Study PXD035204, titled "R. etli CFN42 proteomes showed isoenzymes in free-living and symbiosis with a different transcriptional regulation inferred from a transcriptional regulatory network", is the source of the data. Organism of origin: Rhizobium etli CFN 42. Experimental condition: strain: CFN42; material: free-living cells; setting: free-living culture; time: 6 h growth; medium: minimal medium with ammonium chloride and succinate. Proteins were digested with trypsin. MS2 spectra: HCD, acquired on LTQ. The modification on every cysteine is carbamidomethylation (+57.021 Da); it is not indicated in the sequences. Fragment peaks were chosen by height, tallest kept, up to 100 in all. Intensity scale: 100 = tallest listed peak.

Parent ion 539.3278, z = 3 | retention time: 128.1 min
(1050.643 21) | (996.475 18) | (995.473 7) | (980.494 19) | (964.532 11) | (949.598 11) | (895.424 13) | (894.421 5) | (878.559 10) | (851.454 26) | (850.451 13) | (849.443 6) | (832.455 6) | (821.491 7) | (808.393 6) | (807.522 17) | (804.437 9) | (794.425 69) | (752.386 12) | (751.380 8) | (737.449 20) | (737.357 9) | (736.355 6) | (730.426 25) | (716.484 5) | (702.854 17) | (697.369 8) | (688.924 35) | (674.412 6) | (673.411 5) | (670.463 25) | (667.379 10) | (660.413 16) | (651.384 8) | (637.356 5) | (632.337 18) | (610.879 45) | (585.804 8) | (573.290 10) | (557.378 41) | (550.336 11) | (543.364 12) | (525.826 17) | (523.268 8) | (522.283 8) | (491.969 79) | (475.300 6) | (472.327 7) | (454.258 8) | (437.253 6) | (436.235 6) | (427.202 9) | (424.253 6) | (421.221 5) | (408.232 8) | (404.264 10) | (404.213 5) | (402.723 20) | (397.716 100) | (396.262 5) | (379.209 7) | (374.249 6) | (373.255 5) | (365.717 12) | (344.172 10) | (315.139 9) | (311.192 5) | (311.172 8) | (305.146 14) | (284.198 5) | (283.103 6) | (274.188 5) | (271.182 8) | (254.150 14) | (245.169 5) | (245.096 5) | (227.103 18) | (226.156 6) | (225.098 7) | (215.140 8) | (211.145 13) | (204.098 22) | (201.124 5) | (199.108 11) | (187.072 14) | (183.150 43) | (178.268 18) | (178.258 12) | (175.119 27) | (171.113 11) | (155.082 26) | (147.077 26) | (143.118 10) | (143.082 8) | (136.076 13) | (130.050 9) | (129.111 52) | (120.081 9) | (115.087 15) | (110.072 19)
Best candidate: AAPGVGITAAHIGVLLR, 0.99
PTMs: none | Formula: C73H126N22O19 | Precursor mass error: +2.8 ppm | Share of listed intensity explained: 32% | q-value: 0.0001 | Protein match: Peptide deformylase-like (def2, Q2K836) | Organism: Rhizobium etli | Order taken from the database: G6-I7, G13-L16
Matched peaks: 175.119 is y1, 557.378 is y5, 670.463 is y6, 807.522 is y7, 404.264 is y7^2+, 878.559 is y8, 949.598 is y9, 475.300 is y9^2+, 1050.643 is y10, 525.826 is y10^2+, 610.879 is y12^2+, 660.413 is y13^2+, 688.924 is y14^2+, 737.449 is y15^2+, 491.969 is y15^3+, 143.082 is b2, 667.379 is b8, 115.087 is a2, 254.150 is int PGV, 311.172 is int PGVG, 379.209 is int AHIG, 424.253 is int PGVGI, 110.072 is Imm-H